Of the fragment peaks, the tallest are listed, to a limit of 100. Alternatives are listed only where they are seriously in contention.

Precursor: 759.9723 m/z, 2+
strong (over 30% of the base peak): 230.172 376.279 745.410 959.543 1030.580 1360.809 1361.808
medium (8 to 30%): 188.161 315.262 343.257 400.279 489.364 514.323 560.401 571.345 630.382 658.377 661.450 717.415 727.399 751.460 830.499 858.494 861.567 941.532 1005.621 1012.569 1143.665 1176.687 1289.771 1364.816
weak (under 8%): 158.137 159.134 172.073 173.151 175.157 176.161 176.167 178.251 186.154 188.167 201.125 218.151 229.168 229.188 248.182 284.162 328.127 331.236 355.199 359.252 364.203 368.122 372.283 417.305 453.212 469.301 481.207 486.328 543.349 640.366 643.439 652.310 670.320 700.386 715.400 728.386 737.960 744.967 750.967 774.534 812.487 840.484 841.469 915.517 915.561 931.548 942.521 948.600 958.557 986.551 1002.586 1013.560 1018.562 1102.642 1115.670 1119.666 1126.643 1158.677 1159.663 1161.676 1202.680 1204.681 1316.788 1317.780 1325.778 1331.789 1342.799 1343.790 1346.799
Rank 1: (tmt)-LGNGSSITAIK(tmt)
Match probability: 0.99
PTMs: a TMT 6/10/11-plex tag on the N-terminus and a TMT 6/10/11-plex tag on K11; Elemental formula: C61[13C]8H121N15[15N]2O20; Calculated mass: 1517.9183 Da; Mass error: +7.7 ppm; Cleavages seen: 10 of 10; Protein match: Acetate kinase (ackA, B8FRT2); Residues: 209-219; Taxon: Desulfitobacterium hafniense; Neutral mass: 1517.930 Da; Cleavage: one end was not made by the enzyme; Residues the ladder does not order: none
Fragment assignments: 376.28 -> y1, 489.36 -> y2, 560.40 -> y3, 661.45 -> y4, 774.53 -> y5, 861.57 -> y6, 948.60 -> y7, 1005.62 -> y8, 1119.67 -> y9, 1176.69 -> y10, 343.26 -> b1, 400.28 -> b2, 514.32 -> b3, 571.35 -> b4, 658.38 -> b5, 745.41 -> b6, 858.49 -> b7, 959.54 -> b8, 1030.58 -> b9, 1143.67 -> b10, 359.25 -> y1-NH3, 643.44 -> y4-H2O, 1102.64 -> y9-NH3, 1158.68 -> y10-H2O, 1159.66 -> y10-NH3, 640.37 -> b5-H2O, 727.40 -> b6-H2O, 728.39 -> b6-NH3, 840.48 -> b7-H2O, 841.47 -> b7-NH3, 941.53 -> b8-H2O, 942.52 -> b8-NH3, 1012.57 -> b9-H2O, 1013.56 -> b9-NH3, 1126.64 -> b10-NH3, 315.26 -> a1, 372.28 -> a2, 486.33 -> a3, 543.35 -> a4, 630.38 -> a5, 717.42 -> a6, 830.50 -> a7, 931.55 -> a8, 1002.59 -> a9, 1115.67 -> a10, 750.97 -> precursor-H2O++, 751.46 -> precursor-NH3++, 172.07 -> int GN, 201.13 -> int SI, 230.17 -> tag ion

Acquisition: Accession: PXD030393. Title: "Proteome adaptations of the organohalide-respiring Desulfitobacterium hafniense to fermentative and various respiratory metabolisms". Sample from Desulfitobacterium hafniense DCB-2. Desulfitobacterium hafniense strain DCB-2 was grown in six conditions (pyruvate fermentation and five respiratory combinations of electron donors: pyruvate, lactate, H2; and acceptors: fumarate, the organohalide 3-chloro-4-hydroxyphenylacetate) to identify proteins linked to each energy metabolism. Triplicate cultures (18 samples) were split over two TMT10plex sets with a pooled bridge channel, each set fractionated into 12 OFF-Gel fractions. Sample details: strain: DCB-2; material: cells; extract: OFF-Gel peptide fraction; fraction: 12. The peptides come from proteins digested with trypsin. Acquisition: HCD on Orbitrap Fusion Lumos.